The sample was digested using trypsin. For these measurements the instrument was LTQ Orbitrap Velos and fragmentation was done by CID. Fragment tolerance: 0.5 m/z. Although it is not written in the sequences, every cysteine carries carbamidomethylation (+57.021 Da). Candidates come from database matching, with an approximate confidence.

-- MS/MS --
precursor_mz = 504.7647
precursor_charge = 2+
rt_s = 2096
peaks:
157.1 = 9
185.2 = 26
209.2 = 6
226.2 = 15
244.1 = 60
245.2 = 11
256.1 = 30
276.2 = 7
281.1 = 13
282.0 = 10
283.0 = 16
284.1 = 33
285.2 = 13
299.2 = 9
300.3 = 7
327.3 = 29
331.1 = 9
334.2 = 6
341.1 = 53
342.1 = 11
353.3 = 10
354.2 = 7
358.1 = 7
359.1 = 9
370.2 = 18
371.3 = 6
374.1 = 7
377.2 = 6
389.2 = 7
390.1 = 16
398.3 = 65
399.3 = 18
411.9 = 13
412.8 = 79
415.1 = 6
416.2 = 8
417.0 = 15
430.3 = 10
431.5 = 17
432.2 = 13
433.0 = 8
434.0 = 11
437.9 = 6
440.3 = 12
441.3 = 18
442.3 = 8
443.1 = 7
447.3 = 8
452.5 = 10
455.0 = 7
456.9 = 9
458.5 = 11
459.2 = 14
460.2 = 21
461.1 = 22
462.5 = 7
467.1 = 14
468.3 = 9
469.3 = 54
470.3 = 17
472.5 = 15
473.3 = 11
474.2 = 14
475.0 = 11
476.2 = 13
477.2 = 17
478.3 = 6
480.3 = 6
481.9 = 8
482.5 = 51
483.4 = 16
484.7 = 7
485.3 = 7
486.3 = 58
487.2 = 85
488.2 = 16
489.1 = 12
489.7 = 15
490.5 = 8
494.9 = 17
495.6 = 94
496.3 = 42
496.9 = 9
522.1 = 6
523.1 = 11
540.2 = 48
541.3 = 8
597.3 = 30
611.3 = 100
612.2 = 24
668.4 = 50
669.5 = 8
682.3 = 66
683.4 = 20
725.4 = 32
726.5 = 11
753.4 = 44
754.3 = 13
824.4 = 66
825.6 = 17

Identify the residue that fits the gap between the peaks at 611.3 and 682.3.
A residue mass of 71.0, that of alanine (A), matches the observed gap of 71.0.

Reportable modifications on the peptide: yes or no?
No.

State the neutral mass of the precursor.
With 1.00728 as the proton mass, (m/z − 1.00728) × 2 = 1007.515 Da.

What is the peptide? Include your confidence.
ALAAAAQAGHAG
Match confidence: secure
Other possibilities: -

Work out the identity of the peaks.
157.1: a_2
185.2: b_2
256.1: b_3
284.1: y_3
299.2: a_4
327.3: b_4
341.1: y_4
370.2: a_5
377.2: y_9^2
398.3: b_5
399.3: b_5 iso1
412.8: y_10^2
469.3: b_6
470.3: b_6 iso1
495.6: precursor-H2O^2
540.2: y_6
541.3: y_6 iso1
597.3: b_7
611.3: y_7
612.2: y_7 iso1
668.4: b_8
669.5: b_8 iso1
682.3: y_8
683.4: y_8 iso1
725.4: b_9
726.5: b_9 iso1
753.4: y_9
754.3: y_9 iso1
824.4: y_10
825.6: y_10 iso1

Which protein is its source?
Vegetative protein (vegA, P07935), residues 167 to 178; it is shared, with other genes numbering 2.

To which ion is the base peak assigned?
m/z 611.3 is y_7: the last 7 residues (AQAGHAG), charge 1+.